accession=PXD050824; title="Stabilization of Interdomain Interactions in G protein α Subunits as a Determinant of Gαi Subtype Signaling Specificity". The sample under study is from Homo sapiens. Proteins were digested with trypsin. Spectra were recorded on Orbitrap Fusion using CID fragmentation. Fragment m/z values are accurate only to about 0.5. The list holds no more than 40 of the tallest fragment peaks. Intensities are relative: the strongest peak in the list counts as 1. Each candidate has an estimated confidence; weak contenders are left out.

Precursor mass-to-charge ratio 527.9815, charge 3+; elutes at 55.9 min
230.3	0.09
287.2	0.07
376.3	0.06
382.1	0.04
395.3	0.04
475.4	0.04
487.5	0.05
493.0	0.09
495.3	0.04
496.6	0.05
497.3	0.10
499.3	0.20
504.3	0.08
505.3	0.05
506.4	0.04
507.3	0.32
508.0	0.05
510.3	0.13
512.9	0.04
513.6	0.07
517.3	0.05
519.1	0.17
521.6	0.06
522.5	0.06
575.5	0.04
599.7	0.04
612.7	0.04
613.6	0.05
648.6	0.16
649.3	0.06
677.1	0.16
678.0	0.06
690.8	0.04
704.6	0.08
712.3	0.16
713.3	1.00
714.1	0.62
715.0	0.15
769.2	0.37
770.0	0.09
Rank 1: (+229.16)-TGISYVHIPPLR
Est. probability: 55%
Close rivals: something unlisted (confidence 45%)
Measured neutral mass: 1580.923 Da
Fragment annotation: b11^2 (704.6)